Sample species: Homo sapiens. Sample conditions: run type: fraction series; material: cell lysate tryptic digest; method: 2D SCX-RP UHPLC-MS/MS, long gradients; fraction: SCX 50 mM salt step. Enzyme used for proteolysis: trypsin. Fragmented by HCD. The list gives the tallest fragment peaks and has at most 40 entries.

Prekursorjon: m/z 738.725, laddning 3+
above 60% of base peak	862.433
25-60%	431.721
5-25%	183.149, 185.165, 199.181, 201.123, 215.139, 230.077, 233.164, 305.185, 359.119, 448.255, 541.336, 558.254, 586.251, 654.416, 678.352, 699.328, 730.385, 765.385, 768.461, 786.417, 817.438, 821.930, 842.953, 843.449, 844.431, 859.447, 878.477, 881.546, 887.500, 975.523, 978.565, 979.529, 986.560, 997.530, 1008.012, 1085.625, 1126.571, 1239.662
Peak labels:
| m/z | ion |
|---|---|
| 305.185 | y3 |
| 678.352 | y6 |
| 765.385 | y7 |
| 862.433 | y8 |
| 431.721 | y8^2 |
| 975.523 | y9 |
| 230.077 | b2 |
| 359.119 | b3 |
| 586.251 | b5 |
| 699.328 | b6 |
| 997.530 | b9 |
| 1126.571 | b10 |
| 1239.662 | b11 |
| 844.431 | y8-H2O |
| 979.529 | b9-H2O |
| 558.254 | a5 |
ID: DNEINIGKIELIPSMLETGK
Match confidence: 99%
Mods: none; Chemical formula: C96H164N24O33S; Organism: Homo sapiens; Neutral mass: 2213.153 Da; Residues the ladder does not order: D1-N2, I4-N5, G7-I9, M15-E17, T18-K20